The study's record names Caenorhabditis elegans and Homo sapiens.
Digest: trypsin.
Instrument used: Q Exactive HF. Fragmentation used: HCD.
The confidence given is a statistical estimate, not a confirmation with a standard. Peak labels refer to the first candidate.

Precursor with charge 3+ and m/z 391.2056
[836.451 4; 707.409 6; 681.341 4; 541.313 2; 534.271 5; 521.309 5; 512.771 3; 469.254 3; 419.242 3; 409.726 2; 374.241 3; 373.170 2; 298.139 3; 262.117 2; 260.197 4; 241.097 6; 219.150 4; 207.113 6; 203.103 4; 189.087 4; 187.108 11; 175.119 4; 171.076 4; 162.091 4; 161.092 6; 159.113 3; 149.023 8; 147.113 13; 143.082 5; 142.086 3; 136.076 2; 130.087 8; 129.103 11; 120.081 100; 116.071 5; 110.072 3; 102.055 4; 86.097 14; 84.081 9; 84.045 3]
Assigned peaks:
mz,ion
147.113,y1
260.197,y2
374.241,y3
521.309,y4
707.409,y5
836.451,y6
469.254,y7²⁺
512.771,y8²⁺
129.103,y1-H2O
130.087,y1-NH3
409.726,y6-H2O²⁺
207.113,a2
161.092,ST-CO internal
171.076,ST-H2O internal
189.087,ST internal
262.117,FN internal
84.045,immonium E-H2O
84.081,immonium K-NH3
86.097,immonium L/I
102.055,immonium E
120.081,immonium F
Possible sequences:
1) FSTEK[+58.0055]FNLK | 0.75